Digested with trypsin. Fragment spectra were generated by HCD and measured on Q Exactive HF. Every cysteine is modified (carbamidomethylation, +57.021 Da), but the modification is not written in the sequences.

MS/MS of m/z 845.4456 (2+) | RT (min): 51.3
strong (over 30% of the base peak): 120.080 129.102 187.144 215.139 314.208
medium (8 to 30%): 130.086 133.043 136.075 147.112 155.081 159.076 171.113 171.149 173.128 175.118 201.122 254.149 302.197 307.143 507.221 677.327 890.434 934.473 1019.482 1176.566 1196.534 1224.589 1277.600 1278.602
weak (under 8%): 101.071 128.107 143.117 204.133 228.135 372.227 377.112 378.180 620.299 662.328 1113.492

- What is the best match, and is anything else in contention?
  TIVVTGANSGIGLEACK
Estimated confidence: 0.99
Alternative assignments: none in contention

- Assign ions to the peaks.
  147.112 is y(1), 307.143 is y(2), 378.180 is y(3), 507.221 is y(4), 677.327 is y(6), 934.473 is y(9), 1176.566 is y(12), 215.139 is b(2), 314.208 is b(3), 129.102 is y(1)-H2O, 130.086 is y(1)-NH3, 187.144 is a(2), 143.117 is internal-GI-CO, 159.076 is internal-TG, 171.113 is internal-GI, 173.128 is internal-VT-CO, 201.122 is internal-VT, 228.135 is internal-GIG, 133.043 is imm. C(cam)

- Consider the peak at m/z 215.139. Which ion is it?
  m/z 215.139 is labelled b(2), which refers to the first 2 residues (TI), charge 1+.